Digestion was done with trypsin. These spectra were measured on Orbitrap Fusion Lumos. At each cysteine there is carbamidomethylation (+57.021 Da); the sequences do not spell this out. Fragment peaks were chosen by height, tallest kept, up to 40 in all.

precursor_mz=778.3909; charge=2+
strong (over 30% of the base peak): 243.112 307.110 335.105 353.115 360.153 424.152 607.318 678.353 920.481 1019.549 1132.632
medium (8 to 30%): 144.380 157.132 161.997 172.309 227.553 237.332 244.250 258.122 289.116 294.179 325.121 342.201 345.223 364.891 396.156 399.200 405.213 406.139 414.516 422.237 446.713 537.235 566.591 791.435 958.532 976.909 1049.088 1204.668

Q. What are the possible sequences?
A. [Acetyl]-M[Oxidation]YAIVEIAGQQFK [almost certain]

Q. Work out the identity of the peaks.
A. 289.116: b2-CH4SO, 294.179: y2, 325.121: a2, 335.105: b2-H2O, 342.201: internal IVE, 353.115: b2, 360.153: b3-CH4SO, 396.156: a3, 405.213: y3-NH3, 406.139: b3-H2O, 422.237: y3, 424.152: b3, 537.235: b4, 607.318: y5, 678.353: y6, 791.435: y7, 920.481: y8, 1019.549: y9, 1132.632: y10

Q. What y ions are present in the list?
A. y2, y3, y5, y6, y7, y8, y9 and y10.

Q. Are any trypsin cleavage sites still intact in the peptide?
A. Zero.

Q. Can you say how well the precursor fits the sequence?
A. Calc. m/z 778.3949, error -5.1 ppm.